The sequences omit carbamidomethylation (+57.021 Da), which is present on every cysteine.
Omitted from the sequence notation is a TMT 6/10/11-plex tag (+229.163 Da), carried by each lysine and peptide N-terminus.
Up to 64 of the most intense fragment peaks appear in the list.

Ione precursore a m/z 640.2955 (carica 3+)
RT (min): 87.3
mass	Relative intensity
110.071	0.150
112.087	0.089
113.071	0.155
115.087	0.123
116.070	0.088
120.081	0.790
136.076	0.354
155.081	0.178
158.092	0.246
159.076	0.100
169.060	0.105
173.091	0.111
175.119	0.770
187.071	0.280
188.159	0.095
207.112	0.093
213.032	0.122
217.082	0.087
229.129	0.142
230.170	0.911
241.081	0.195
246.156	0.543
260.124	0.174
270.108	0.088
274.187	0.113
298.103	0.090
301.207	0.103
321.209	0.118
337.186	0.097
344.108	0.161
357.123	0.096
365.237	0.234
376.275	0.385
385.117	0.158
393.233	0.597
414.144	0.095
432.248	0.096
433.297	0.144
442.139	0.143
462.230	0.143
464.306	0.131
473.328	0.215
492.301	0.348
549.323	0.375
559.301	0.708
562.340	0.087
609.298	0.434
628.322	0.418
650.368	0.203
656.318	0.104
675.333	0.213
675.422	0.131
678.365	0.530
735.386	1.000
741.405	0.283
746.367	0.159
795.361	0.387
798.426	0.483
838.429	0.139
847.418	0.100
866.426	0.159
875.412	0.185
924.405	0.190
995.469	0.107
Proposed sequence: YVGEGMEEGEFSEAR, firm
Mods: only the fixed ones | Chemical formula: C79[13C]4H124N19[15N]O30S | Calculated mass: 1917.8617 Da | Error: +1.5 ppm | Bonds covered: 12 of 14 | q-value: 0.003 | Measured neutral mass: 1917.865 Da | Residues whose order the peaks leave open: G9-E10, S12-E13
Interpreted peaks: 175.119 is y1 | 246.156 is y2 | 462.230 is y4 | 609.298 is y5 | 795.361 is y7 | 924.405 is y8 | 393.233 is b1 | 492.301 is b2 | 549.323 is b3 | 678.365 is b4 | 735.386 is b5 | 866.426 is b6 | 995.469 is b7 | 158.092 is y1-NH3 | 229.129 is y2-NH3 | 365.237 is a1 | 464.306 is a2 | 650.368 is a4 | 838.429 is a6 | 159.076 is int. GE-CO | 169.060 is int. GE-H2O | 187.071 is int. GE | 217.082 is int. SE | 112.087 is R-NH3 immonium | 120.081 is F immonium | 136.076 is Y immonium | 230.170 is tag ion

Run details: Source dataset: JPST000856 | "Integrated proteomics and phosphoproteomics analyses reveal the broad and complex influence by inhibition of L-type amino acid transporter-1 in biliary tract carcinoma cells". Taxon: Homo sapiens. Proteins were proteolysed with trypsin. The instrument in this experiment was Q Exactive.